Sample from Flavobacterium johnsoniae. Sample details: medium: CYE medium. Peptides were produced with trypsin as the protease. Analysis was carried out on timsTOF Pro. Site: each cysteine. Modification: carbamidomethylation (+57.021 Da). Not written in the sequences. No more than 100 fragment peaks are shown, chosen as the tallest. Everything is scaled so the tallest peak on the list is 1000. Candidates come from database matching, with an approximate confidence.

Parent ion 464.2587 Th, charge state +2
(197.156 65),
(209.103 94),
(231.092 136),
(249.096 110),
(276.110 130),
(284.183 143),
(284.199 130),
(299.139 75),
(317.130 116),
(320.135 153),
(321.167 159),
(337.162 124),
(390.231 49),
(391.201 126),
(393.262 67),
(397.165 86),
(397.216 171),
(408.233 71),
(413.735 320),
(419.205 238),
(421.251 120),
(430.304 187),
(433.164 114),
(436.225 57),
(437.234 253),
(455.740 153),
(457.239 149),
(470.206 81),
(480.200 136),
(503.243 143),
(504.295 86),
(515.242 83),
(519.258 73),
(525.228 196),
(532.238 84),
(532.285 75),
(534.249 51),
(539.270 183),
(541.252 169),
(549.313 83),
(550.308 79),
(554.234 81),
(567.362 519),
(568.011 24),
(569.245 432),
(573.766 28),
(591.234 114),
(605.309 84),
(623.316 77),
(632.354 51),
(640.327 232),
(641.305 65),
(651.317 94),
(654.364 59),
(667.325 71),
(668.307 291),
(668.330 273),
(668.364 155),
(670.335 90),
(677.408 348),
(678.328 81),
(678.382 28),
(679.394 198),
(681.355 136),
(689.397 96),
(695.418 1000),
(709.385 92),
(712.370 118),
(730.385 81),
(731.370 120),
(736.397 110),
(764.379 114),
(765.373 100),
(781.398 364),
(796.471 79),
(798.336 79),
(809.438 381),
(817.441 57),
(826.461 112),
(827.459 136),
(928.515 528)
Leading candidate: TMQHAVIK (prob. 99%)
PTMs: none; Formula: C40H70N12O11S; Calculated mass: 926.5008 Da; Precursor error: +2.2 ppm; Cleavages seen: 7 of 7; Source protein: Nicotinate phosphoribosyltransferase (pncB, A0A1M5P343); Neutral mass: 926.503 Da; Residues whose order the peaks leave open: none
Fragment matches:
430.304 → y4
567.362 → y5
284.183 → y5^2
695.418 → y6
826.461 → y7
413.735 → y7^2
569.245 → b5
668.307 → b6
781.398 → b7
391.201 → b7^2
678.382 → y6-NH3
809.438 → y7-NH3
480.200 → b4-H2O
764.379 → b7-NH3
541.252 → a5
455.740 → parent-NH3^2
337.162 → int. QHA
397.165 → int. MQH
421.251 → int. HAVI